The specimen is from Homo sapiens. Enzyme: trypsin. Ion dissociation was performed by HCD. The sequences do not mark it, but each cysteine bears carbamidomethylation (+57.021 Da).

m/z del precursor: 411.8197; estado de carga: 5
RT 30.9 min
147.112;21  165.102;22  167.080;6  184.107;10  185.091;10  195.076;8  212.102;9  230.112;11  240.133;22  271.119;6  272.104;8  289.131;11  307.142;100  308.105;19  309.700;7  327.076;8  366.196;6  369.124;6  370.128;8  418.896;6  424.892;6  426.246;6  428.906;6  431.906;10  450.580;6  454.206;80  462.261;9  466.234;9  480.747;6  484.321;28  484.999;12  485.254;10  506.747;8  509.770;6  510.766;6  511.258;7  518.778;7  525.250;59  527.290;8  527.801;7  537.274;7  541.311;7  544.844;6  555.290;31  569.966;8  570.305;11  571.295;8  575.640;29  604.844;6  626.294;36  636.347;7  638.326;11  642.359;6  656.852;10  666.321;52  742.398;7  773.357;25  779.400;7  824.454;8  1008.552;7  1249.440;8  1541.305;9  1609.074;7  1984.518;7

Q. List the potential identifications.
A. TQTPRAELKEKFTAFCK
Estimated confidence: near certain

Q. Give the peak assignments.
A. 147.112 y1 | 212.102 b2-H2O | 230.112 b2 | 289.131 y2-H2O | 307.142 y2 | 308.105 internal FC | 426.246 internal TPRA | 454.206 y3 | 506.747 y8-H2O^2+ | 525.250 y4 | 575.640 y14^3+ | 626.294 y5 | 636.347 y10^2+ | 638.326 b6-NH3 | 773.357 y6 | 1008.552 b9-NH3

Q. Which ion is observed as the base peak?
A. mz=307.142; ion=y2; description=the last 2 residues (CK), charge 1+

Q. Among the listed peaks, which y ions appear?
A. y1, y2, y3, y4, y5, y6, y10 and y14.

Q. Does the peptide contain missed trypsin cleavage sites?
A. 3: after R5, K9 and K11.

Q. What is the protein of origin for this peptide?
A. Prostaglandin-H2 D-isomerase (PTGDS, P41222), residues 152 to 168.